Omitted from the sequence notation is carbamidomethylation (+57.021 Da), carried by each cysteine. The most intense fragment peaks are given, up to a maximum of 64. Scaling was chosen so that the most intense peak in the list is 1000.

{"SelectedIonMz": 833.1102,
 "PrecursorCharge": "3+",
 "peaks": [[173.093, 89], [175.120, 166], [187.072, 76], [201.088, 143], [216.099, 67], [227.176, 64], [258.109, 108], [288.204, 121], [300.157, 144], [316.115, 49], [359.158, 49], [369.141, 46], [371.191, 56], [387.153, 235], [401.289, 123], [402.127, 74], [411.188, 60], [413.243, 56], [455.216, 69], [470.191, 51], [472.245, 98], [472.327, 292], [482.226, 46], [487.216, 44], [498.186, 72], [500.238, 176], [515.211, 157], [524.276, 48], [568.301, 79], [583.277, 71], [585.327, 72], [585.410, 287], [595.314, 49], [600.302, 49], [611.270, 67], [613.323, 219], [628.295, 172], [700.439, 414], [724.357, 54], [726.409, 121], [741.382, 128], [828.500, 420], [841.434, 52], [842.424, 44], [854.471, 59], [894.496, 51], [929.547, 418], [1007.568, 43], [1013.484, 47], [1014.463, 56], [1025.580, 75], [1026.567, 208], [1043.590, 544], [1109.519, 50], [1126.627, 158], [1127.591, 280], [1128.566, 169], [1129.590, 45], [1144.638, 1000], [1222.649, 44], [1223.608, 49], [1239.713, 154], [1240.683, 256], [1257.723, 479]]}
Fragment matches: 175.120 [y1 +R], 288.204 [y2 +L], 401.289 [y3 +L], 472.327 [y4 +A], 585.410 [y5 +I], 700.439 [y6 +D], 828.500 [y7 +Q], 929.547 [y8 +T], 1043.590 [y9 +N], 1144.638 [y10 +T], 1257.723 [y11 +L], 201.088 [b2 +AE], 258.109 [b3 +G], 387.153 [b4 +E], 500.238 [b5 +I], 613.323 [b6 +L], 726.409 [b7 +L], 841.434 [b8 +D], 1013.484 [b10 +GD], 1025.580 [y9-H2O], 1026.567 [y9-NH3], 1126.627 [y10-H2O], 1239.713 [y11-H2O], 369.141 [b4-H2O], 482.226 [b5-H2O], 595.314 [b6-H2O], 1109.519 [b11-H2O], 173.093 [a2], 359.158 [a4], 472.245 [a5], 585.327 [a6], 187.072 [int EG], 216.099 [int TN], 227.176 [int IL], 300.157 [int GEI], 316.115 [int EGE], 402.127 [int DGDN], 413.243 [int GEIL]
Candidate: AEGEILLDGDNILTNTQDIALLR
Est. probability: 99%
Calculated mass: 2496.3071 Da
Precursor mass error: +0.6 ppm
Matched intensity: 75%
Bonds covered: 19 of 22
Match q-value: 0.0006
Source protein: Phosphate ABC transporter ATP-binding protein PstB (pstB, A0A7H8UBE4)
Protein's organism: Enterobacter cloacae
Precursor neutral mass: 2496.309 Da

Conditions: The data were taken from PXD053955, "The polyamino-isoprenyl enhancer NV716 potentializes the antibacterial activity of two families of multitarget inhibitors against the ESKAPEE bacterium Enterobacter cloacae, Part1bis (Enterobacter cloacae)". The sample is from Enterobacter cloacae. Sample conditions: strain: ATCC 23355; material: cell lysate; extract: streptavidin enrichment of click-labelled proteins. Peptides were generated by digestion with trypsin. Instrument = Q Exactive Plus. Charge deconvolution was applied to those fragments whose charge was readable.